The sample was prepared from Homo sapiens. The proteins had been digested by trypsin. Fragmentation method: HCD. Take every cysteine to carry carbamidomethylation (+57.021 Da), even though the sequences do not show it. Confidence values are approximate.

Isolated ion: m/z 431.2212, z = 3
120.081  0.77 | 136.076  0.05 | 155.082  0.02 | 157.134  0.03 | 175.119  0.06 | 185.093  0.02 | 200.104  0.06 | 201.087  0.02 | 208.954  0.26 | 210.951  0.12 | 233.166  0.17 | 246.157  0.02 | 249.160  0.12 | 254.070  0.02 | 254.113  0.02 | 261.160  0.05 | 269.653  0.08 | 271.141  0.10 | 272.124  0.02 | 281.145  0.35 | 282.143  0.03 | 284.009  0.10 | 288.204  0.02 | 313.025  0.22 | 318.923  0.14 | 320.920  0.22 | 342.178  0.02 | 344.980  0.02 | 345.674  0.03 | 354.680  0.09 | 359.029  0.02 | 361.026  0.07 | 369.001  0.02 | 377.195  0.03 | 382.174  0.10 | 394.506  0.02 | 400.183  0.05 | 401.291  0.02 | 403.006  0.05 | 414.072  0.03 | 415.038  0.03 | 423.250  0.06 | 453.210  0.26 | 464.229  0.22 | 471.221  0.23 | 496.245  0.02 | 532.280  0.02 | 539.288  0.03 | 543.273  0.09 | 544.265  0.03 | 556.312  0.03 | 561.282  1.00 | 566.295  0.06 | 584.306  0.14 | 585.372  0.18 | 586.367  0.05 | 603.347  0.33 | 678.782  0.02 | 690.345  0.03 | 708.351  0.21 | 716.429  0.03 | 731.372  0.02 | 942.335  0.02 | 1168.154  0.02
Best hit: EAAQAIFPSMAR - 99%
Modifications: none | Molecular formula: C56H90N16O17S | Source protein: Vang-like protein 1 (VANGL1, Q8TAA9) | Protein positions: 392-403 | Neutral mass: 1290.642 Da
Ions assigned:
F immonium: 120.081
y1: 175.119
internal-PS: 185.093
internal-AQ: 200.104
b2: 201.087
internal-IF-CO: 233.166
y2: 246.157
b3-H2O: 254.113
internal-IF: 261.160
internal-AAQ: 271.141
b3: 272.124
y5^2+: 281.145
internal-AAQA: 342.178
y6-H2O^2+: 345.674
y6^2+: 354.680
y3: 377.195
b4-H2O: 382.174
b4: 400.183
b5-H2O: 453.210
y4: 464.229
b5: 471.221
y5-H2O: 543.273
a6: 556.312
y5: 561.282
b6-H2O: 566.295
b6: 584.306
y6-H2O: 690.345
y6: 708.351
b7: 731.372